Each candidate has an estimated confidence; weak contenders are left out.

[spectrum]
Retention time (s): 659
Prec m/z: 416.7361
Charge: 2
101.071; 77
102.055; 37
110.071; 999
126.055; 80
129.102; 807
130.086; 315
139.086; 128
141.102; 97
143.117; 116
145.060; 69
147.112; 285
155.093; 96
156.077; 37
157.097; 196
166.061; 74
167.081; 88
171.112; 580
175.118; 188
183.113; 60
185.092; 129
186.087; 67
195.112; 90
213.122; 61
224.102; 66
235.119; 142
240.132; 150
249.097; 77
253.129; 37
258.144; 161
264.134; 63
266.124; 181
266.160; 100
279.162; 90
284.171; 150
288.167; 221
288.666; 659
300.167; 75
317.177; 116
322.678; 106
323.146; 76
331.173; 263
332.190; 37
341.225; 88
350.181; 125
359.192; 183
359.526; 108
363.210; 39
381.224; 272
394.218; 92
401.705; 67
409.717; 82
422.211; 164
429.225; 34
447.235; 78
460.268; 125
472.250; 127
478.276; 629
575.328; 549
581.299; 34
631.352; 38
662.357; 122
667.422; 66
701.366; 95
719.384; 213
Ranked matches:
* LGSPPPHK (99%)
Mods: none
Theoretical neutral mass: 831.4603 Da
Intensity explained: 63%
Bonds covered: 7 of 7
From protein: Switch-associated protein 70 (SWAP70, Q9UH65)
Position in protein: 310-317
Fragment annotation:
* 110.071 = H immonium
* 129.102 = y1-18
* 478.276 = y4
* 171.112 = b2
* 575.328 = y5
* 130.086 = y1-17
* 147.112 = y1
* 381.224 = y3
* 288.167 = y5^2
* 719.384 = y7
* 157.097 = internal-SP-28
* 258.144 = b3
* 284.171 = y2
* 240.132 = b3-18
* 235.119 = internal-PH
* 185.092 = internal-SP
* 460.268 = y4-18
* 662.357 = y6
* 143.117 = a2
* 322.678 = y6-18^2
* 266.160 = y2-18
* 701.366 = y7-18
* 195.112 = internal-PP
* 167.081 = internal-SP-18
* 145.060 = internal-GS
* 363.210 = y3-18
* 429.225 = internal-PPPH

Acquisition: The analysed material came from Homo sapiens. Sample conditions: run type: fraction series; strain: MHCC97H; material: cells; health: hepatocellular carcinoma; method: Q Exactive, data-dependent LC-MS/MS. How were the ions fragmented? By HCD.